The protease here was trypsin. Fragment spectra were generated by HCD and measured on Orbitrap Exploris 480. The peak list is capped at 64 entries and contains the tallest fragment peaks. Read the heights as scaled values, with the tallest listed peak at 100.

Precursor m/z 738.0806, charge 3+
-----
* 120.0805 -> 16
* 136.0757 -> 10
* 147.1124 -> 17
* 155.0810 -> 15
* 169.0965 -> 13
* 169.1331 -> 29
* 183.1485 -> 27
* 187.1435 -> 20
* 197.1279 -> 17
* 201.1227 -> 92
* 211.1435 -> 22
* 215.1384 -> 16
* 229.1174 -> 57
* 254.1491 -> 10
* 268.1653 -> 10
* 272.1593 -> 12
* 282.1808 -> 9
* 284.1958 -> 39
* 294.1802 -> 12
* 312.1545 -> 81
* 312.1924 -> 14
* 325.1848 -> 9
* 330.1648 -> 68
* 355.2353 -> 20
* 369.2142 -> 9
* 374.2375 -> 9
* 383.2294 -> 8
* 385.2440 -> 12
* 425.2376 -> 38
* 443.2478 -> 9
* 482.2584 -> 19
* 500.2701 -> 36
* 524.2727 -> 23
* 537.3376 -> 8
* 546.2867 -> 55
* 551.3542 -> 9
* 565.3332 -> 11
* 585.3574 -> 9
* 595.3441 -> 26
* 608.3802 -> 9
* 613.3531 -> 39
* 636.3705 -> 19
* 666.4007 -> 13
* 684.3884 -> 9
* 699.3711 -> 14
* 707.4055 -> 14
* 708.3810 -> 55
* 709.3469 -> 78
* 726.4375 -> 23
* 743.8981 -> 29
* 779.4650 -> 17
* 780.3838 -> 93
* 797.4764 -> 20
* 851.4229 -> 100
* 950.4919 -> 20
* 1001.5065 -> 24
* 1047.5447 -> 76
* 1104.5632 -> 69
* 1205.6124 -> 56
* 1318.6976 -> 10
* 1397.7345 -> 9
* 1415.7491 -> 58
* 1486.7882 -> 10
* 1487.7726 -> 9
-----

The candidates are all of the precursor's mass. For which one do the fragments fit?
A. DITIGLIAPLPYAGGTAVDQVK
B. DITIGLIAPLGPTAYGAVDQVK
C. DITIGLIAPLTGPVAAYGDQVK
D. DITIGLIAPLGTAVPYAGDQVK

It is C, DITIGLIAPLTGPVAAYGDQVK.

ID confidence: very high, 99%
Explained peaks:
- y(8), 851.4229
- y(7), 780.3838
- a(2), 201.1227
- b(3)-H2O, 312.1545
- y(6), 709.3469
- y(10), 1047.5447
- y(11), 1104.5632
- b(3), 330.1648
- y(14), 1415.7491
- b(2), 229.1174
- y(12), 1205.6124
- y(14)++, 708.3810
- y(5), 546.2867
- internal IGL, 284.1958
- b(6), 613.3531
- b(4)-H2O, 425.2376
- b(5), 500.2701
- y(15)++, 743.8981
- internal PV-CO, 169.1331
- internal PL-CO, 183.1485
- b(6)-H2O, 595.3441
- y(10)++, 524.2727
- b(7), 726.4375
- internal PL, 211.1435
- b(8), 797.4764
- internal IT-CO, 187.1435
- y(9), 950.4919
- internal GLIA, 355.2353
- b(5)-H2O, 482.2584
- y(1), 147.1124
- b(8)-H2O, 779.4650
- internal PV, 197.1279
- internal IT, 215.1384
- internal GP, 155.0810
- internal PLT, 312.1924
- y(14)-H2O++, 699.3711
- internal AP, 169.0965
- internal ITIG, 385.2440
- internal PLT-H2O, 294.1802
- internal TIG, 272.1593
- internal PLTGPV, 565.3332
- Imm-Y, 136.0757
- y(13), 1318.6976
- internal GPV, 254.1491
- y(15), 1486.7882
- internal PVA, 268.1653
- y(3), 374.2375
- a(6), 585.3574
- internal PLTG, 369.2142
- internal GPVA, 325.1848
- y(14)-H2O, 1397.7345
- internal IAP, 282.1808
- b(4), 443.2478
- internal APLT, 383.2294